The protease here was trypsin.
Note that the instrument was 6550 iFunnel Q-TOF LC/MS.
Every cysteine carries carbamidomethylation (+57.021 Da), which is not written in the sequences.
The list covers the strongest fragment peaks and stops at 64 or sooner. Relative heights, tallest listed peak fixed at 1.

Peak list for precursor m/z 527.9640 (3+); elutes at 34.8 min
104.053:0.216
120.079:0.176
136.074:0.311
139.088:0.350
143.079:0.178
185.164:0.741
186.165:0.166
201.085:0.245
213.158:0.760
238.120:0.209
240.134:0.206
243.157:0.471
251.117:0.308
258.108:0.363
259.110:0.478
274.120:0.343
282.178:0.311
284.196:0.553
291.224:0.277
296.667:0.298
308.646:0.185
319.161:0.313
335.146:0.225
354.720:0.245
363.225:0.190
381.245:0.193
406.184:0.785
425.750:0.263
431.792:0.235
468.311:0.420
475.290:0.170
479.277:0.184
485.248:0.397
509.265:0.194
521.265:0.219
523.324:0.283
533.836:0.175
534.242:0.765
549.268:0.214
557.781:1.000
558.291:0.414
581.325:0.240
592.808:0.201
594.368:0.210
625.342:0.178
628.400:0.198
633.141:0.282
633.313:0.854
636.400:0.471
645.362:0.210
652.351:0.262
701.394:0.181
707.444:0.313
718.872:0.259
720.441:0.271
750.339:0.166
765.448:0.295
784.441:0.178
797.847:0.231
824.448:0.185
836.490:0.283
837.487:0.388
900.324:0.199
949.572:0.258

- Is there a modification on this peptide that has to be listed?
  Modifications to report: none.

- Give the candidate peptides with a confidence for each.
  VLAALPAAELVQACR [0.99]

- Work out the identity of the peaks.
  int AA 143.079; a2 185.164; a2 isotope 186.165; int AE 201.085; b2 213.158; int PAA 240.134; y4-NH3²⁺ 259.110; int ALP 282.178; b3 284.196; y5-NH3²⁺ 308.646; y2 335.146; y3 406.184; b5 468.311; y9²⁺ 509.265; y4 534.242; y10-NH3²⁺ 549.268; y10²⁺ 557.781; int PAAELV 581.325; y5 633.313; b7 636.400; b8 707.444; b9 836.490; b10 949.572

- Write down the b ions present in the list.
  b2, b3, b5, b7, b8, b9 and b10.

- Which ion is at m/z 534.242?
  That's y4 at m/z 534.242, in other words the last 4 residues (QACR), charge 1+.

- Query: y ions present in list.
  y2, y3, y4, y5, y9 and y10.